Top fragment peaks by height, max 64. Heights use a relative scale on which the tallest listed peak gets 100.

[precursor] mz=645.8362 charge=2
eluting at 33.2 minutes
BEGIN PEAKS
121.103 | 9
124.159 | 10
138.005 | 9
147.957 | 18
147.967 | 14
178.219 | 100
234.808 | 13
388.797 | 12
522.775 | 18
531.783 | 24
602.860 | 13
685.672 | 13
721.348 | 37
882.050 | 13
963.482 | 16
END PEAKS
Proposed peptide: EVVK[+114.0429]TDSAATR (confidence 90%)
Elemental formula: C52H91N17O21
Precursor error: +0.2 ppm
Matched intensity: 30%
Protein: Zinc finger protein ZPR1 (ZPR1, O75312)
Protein positions: 116-126
Stretches of unproven order: E1-V2, T5-R11
Interpreted peaks: y7 at 721.348 | y9^2 at 531.783 | y9-H2O^2 at 522.775 | y8 at 963.482

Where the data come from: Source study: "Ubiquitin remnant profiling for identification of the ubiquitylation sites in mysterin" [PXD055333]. The sample was obtained from Homo sapiens. Sample details: strain: HEK293T; material: cells; genotype: mysterin ATPase mutant (K2426A/K2775A) overexpression; extract: K-ε-GG ubiquitin remnant peptide enrichment. Digestion of the proteins employed trypsin. Tandem mass spectra were obtained on Orbitrap Fusion Lumos by means of HCD fragmentation.